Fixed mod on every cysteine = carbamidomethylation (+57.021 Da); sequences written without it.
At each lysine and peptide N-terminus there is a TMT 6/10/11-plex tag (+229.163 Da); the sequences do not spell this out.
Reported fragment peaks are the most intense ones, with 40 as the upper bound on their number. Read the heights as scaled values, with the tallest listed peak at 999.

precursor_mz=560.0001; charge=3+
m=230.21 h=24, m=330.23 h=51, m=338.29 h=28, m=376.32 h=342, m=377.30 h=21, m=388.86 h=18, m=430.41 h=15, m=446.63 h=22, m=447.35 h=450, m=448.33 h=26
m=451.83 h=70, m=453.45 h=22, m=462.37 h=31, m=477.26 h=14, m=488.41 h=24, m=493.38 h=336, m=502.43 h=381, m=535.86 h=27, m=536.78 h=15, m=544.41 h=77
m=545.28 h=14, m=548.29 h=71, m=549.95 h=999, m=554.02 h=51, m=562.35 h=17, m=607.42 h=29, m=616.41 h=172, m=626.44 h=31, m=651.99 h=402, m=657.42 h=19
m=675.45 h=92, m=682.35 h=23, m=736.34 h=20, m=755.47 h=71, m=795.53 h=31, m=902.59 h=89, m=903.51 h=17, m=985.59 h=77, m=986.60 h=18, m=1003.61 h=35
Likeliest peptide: SLPVEFTIDAK 99%
Share of listed intensity explained: 86%; Cleavages seen: 7 of 10; Taxon: Homo sapiens; Cleavage: one end was not made by the enzyme
Marked peaks:
* 338.29 = y4++
* 376.32 = y1
* 377.30 = y1 iso1
* 447.35 = y2
* 448.33 = y2 iso1
* 451.83 = b6++
* 453.45 = y6-H2O++
* 462.37 = y6++
* 493.38 = b7-H2O++
* 502.43 = b7++
* 544.41 = y3-H2O
* 545.28 = y3-H2O iso1
* 549.95 = b8-H2O++
* 562.35 = y3
* 607.42 = b9-H2O++
* 626.44 = b4
* 651.99 = b10++
* 675.45 = y4
* 755.47 = b5
* 902.59 = b6
* 903.51 = b6 iso1
* 985.59 = b7-H2O
* 986.60 = b7-H2O iso1
* 1003.61 = b7

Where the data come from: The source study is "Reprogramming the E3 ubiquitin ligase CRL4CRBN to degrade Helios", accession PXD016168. The sample is from Homo sapiens. The sample: run type: fraction series; strain: Jurkat; material: cells; health: T-cell acute lymphoblastic leukemia cell line; time: 4 hours; tmt channels: vehicle (DMSO) x3, ALV1 1 µM, ALV2 1 µM; fraction: 7. Digestion protease: trypsin. The spectra come from Orbitrap Fusion Lumos, and fragmentation was by CID. MS2 resolution: low (0.5 m/z tolerance).